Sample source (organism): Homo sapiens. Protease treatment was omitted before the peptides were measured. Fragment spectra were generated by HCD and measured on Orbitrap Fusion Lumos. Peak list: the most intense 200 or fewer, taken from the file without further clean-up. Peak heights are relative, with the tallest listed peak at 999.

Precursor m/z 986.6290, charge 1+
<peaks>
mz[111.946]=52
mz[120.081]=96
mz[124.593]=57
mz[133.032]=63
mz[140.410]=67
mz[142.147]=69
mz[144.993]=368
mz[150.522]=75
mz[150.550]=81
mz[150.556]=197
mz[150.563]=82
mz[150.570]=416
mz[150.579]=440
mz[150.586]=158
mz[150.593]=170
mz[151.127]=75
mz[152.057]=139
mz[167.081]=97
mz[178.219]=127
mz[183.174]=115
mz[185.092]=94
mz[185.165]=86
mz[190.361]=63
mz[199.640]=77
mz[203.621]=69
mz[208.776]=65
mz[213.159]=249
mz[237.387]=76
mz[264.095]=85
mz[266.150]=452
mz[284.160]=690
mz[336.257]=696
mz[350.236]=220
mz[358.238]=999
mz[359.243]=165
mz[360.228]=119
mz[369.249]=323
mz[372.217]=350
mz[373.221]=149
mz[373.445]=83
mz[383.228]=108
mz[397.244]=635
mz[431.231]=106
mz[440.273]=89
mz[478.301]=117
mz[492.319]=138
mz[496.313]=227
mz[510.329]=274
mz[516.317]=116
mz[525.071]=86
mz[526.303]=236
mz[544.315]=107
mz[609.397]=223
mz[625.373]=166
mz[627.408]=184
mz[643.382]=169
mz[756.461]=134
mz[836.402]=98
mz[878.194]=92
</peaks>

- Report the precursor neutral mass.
  Neutral mass: 985.622 Da; formula: (m/z − 1.00728) × 1.

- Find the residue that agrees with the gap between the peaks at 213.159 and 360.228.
  Gap 147.069: phenylalanine (F), residue mass 147.068.

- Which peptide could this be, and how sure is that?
  VLFPSVILV
Est. probability: 99%

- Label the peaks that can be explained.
  120.081 = immonium F; 185.165 = a(2); 213.159 = b(2); 360.228 = b(3); 516.317 = a(5); 526.303 = b(5)-18; 544.315 = b(5); 609.397 = y(6)-18; 625.373 = b(6)-18; 627.408 = y(6); 643.382 = b(6); 756.461 = b(7)

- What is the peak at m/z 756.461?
  The ion b(7) accounts for m/z 756.461: the first 7 residues (VLFPSVI), charge 1+.

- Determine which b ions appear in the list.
  b2, b3, b5, b6 and b7.